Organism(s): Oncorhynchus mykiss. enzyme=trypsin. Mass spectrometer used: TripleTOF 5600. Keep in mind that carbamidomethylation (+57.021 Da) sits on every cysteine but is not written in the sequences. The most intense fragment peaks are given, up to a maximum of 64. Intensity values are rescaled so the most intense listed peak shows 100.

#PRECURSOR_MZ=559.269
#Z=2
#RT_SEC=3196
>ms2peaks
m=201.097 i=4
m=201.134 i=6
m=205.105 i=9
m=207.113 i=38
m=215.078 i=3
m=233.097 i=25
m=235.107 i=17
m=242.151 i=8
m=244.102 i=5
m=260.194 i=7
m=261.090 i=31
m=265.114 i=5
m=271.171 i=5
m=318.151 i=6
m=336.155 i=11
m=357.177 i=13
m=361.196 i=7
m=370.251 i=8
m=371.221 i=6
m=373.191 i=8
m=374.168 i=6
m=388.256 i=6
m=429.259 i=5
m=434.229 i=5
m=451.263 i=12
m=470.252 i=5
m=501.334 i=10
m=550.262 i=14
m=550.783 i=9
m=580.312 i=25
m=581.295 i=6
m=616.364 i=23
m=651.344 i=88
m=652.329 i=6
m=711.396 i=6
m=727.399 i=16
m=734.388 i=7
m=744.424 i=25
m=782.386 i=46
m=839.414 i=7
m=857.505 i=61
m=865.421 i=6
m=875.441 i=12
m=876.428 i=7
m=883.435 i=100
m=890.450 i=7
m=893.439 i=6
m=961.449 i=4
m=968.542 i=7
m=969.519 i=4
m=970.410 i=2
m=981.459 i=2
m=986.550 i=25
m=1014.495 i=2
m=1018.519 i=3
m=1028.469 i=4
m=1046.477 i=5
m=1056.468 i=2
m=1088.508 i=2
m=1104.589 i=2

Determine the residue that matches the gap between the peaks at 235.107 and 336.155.
Peak-to-peak difference 101.048; matches threonine (T), residue mass 101.048.

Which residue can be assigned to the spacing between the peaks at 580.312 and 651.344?
Observed difference: 71.032. Matching residue: alanine (A). Residue mass: 71.037.

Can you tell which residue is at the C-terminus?
Arginine, R.

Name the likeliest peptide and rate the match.
AYTMAEYLR [near certain]

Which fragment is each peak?
883.435: y7, 651.344: y5, 782.386: y6, 207.113: a2, 233.097: int TM, 580.312: y4, 235.107: b2, 550.262: prec-H2O(2+), 451.263: y3, 336.155: b3, 865.421: y7-H2O

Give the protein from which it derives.
Profilin (LOC110529807, A0A060Y6S3), residues 127 to 135.

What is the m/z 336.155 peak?
You are looking at b3 at m/z 336.155, which corresponds to the first 3 residues (AYT), charge 1+.

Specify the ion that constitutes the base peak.
The annotation at m/z 883.435 is y7, which stands for the last 7 residues (TMAEYLR), charge 1+.

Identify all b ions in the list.
b2 and b3.